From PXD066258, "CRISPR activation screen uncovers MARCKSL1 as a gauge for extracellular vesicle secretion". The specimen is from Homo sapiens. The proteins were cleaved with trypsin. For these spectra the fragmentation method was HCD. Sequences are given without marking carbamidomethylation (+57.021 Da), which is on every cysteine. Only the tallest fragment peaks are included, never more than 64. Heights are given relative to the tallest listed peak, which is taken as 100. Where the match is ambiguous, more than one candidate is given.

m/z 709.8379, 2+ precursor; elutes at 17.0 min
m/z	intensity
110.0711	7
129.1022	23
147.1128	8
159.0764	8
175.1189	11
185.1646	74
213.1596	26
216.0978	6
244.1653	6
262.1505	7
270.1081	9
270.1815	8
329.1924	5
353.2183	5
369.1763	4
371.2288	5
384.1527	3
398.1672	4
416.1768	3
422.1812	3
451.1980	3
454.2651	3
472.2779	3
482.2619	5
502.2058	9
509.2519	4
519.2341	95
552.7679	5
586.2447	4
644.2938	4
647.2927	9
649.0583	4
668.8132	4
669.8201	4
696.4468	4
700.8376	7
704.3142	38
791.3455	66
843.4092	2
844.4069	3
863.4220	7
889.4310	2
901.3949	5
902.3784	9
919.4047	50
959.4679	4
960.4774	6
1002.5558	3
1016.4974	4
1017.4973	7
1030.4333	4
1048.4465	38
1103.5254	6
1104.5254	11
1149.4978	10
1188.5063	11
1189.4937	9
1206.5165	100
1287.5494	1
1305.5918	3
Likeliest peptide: LVGTEQSGQPCSR, probability 99%
Modifications: only the fixed ones
Molecular formula: C56H95N19O22S
Error: -0.5 ppm
Matched intensity: 80%
Assigned peaks: 175.1189 = y_1; 262.1505 = y_2; 422.1812 = y_3; 519.2341 = y_4; 647.2927 = y_5; 704.3142 = y_6; 791.3455 = y_7; 919.4047 = y_8; 1048.4465 = y_9; 1149.4978 = y_10; 1206.5165 = y_11; 1305.5918 = y_12; 213.1596 = b_2; 270.1815 = b_3; 371.2288 = b_4; 502.2058 = y_4-NH3; 901.3949 = y_8-H2O; 902.3784 = y_8-NH3; 451.1980 = y_8-H2O²⁺; 1030.4333 = y_9-H2O; 1188.5063 = y_11-H2O; 1189.4937 = y_11-NH3; 644.2938 = y_12-H2O²⁺; 353.2183 = b_4-H2O; 482.2619 = b_5-H2O; 185.1646 = a_2; 700.8376 = p-H2O²⁺; 159.0764 = int(GT); 216.0978 = int(QS); 416.1768 = int(GTEQ)